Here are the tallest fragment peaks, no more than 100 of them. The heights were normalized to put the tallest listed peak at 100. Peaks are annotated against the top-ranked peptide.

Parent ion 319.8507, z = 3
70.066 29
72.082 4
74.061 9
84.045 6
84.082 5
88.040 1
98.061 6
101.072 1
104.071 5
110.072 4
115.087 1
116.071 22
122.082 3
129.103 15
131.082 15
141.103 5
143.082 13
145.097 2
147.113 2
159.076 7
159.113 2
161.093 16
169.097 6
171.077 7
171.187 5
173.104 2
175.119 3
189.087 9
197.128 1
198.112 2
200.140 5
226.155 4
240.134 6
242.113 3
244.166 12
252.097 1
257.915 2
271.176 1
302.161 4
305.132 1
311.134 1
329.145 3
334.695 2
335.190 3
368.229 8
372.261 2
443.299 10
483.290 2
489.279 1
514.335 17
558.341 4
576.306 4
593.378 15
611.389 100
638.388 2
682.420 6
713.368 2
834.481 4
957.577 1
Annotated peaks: y6 611.39, immonium P 70.07, y5 514.34, a2 161.09, y1-H2O 129.10, internal SA-CO 131.08, internal AA 143.08, y2 244.17, y4 443.30, y1^2 74.06, b2 189.09, internal PAAK 368.23, internal SA 159.08, b2-H2O 171.08, internal APA 240.13, internal AP 169.10, y7 682.42, immonium K-NH3 84.08, internal AP-CO 141.10, internal AK 200.14, y2-H2O 226.16, b4-H2O 329.15, y3 372.26, y1 147.11, internal AAK 271.18, internal AA-CO 115.09
Hits:
1) STSAPAAKPK, confident
PTMs: none
Theoretical neutral mass: 956.5291 Da
Mass error: +1.2 ppm
Backbone bonds with an ion: 8 of 9
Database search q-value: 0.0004
Protein: Histone H1.0 (H1-0, P07305)
Protein positions: 5-14
Organism: Homo sapiens
Measured neutral mass: 956.530 Da

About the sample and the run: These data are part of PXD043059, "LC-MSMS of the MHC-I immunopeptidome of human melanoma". Organism of origin: Homo sapiens. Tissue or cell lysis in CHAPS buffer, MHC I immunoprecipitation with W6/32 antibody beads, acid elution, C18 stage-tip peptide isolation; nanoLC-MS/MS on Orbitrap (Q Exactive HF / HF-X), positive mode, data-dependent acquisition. Experimental condition: extract: MHC class I immunoprecipitated peptides. Which protease was used? None; the peptides were measured undigested.